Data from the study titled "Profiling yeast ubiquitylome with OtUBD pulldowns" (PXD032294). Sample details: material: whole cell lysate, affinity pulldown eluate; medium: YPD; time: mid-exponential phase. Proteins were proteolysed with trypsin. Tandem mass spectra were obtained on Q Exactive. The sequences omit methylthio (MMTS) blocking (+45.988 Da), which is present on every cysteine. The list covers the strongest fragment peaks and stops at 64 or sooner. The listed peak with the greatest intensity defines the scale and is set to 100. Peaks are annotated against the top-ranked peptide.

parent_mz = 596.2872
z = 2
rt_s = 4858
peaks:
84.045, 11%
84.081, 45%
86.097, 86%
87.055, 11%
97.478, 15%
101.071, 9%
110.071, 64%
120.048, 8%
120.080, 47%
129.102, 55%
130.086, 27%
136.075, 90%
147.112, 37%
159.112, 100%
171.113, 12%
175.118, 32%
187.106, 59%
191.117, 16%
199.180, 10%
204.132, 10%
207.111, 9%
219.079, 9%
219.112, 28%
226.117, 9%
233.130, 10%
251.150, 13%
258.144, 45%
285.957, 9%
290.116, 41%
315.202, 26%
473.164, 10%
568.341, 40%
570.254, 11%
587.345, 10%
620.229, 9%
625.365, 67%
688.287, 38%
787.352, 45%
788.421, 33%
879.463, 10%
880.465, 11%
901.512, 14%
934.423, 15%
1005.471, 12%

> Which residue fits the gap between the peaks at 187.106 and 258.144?
That is a gap of 71.038, so it matches alanine (A) (residue mass 71.037).

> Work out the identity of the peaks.
- 147.112: y1 +K
- 315.202: y3 +PA
- 688.287: y6 +SCH
- 787.352: y7 +V
- 934.423: y8 +F
- 1005.471: y9 +A
- 187.106: b2 +SV
- 258.144: b3 +A
- 129.102: y1-H2O
- 130.086: y1-NH3
- 159.112: a2
- 171.113: int VA
- 191.117: int AF-CO
- 219.112: int AF
- 473.164: int VSCH
- 84.081: immonium K-NH3
- 110.071: immonium H
- 120.080: immonium F

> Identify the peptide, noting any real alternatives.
{"SVAFVSCHPAK": "confident, 99%"}

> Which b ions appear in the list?
b2 and b3.

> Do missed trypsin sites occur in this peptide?
Zero.

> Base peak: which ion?
Ion: a2. m/z: 159.112. Corresponds to the first 2 residues (SV), charge 1+, minus CO.